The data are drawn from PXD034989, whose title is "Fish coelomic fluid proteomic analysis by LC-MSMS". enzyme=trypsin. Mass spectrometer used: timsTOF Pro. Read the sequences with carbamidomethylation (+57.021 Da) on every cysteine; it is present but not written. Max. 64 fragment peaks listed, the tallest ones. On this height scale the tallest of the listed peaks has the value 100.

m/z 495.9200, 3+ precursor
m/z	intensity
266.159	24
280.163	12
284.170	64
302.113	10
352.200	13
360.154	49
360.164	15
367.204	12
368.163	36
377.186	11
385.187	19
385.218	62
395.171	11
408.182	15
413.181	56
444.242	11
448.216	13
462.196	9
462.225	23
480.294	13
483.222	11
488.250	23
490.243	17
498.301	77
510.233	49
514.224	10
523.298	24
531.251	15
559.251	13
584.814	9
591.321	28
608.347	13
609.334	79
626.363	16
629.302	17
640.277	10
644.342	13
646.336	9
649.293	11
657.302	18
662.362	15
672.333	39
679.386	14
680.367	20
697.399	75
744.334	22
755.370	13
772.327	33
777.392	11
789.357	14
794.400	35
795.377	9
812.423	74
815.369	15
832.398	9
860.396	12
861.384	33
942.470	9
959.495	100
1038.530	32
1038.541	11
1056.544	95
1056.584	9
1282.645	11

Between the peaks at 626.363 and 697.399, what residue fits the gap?
The gap amounts to 71.036; the matching residue is alanine (A) at residue mass 71.037.

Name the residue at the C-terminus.
It is lysine (K).

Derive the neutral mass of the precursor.
1484.738 Da, found by subtracting 1.00728 from the m/z and multiplying the difference by 3.

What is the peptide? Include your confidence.
WDKPFDAQLTHK (confidence 99%)

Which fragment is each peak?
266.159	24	y2-H2O
280.163	12	n/a
284.170	64	y2
302.113	10	b2
352.200	13	internal LTH
360.154	49	internal PFD
360.164	15	n/a
367.204	12	y3-H2O
368.163	36	n/a
377.186	11	n/a
385.187	19	n/a
385.218	62	y3
395.171	11	n/a
408.182	15	n/a
413.181	56	b3-NH3
444.242	11	n/a
448.216	13	n/a
462.196	9	internal FDAQ
462.225	23	n/a
480.294	13	y4-H2O
483.222	11	n/a
488.250	23	internal DKPF
490.243	17	prec-NH3^3
498.301	77	y4
510.233	49	b4-NH3
514.224	10	n/a
523.298	24	n/a
531.251	15	n/a
559.251	13	internal PFDAQ
584.814	9	n/a
591.321	28	n/a
608.347	13	y5-H2O
609.334	79	y5-NH3
626.363	16	y5
629.302	17	n/a
640.277	10	n/a
644.342	13	n/a
646.336	9	n/a
649.293	11	n/a
657.302	18	b5-NH3
662.362	15	n/a
672.333	39	internal PFDAQL
679.386	14	y6-H2O
680.367	20	y6-NH3
697.399	75	y6
744.334	22	n/a
755.370	13	n/a
772.327	33	b6-NH3
777.392	11	n/a
789.357	14	b6
794.400	35	n/a
795.377	9	n/a
812.423	74	y7
815.369	15	n/a
832.398	9	a7
860.396	12	b7
861.384	33	n/a
942.470	9	y8-NH3
959.495	100	y8
1038.530	32	n/a
1038.541	11	y9-H2O
1056.544	95	y9
1056.584	9	n/a
1282.645	11	y11-NH3

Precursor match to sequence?
A theoretical m/z of 495.9210 puts the error at -2.0 ppm.

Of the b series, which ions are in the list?
b2, b6 and b7.

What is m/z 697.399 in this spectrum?
Assignment for m/z 697.399: y6, i.e. the last 6 residues (AQLTHK), charge 1+.